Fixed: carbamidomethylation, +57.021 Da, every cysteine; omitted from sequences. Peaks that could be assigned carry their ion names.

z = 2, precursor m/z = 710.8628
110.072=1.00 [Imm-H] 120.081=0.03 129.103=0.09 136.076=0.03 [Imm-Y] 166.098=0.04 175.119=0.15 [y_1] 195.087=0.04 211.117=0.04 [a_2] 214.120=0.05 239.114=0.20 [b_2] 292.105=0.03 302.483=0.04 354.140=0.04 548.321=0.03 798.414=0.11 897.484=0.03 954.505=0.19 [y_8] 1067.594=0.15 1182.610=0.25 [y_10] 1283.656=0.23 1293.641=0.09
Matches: {"THLDLM[Oxidation]LAYATR": "likely, 75%", "THDLLM[Oxidation]LAYATR": "unlikely, 15%"}

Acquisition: Species sampled: Microbacterium sp. Sample details: strain: HG3. Peptides were produced with trypsin as the protease. Source instrument: Q Exactive HF.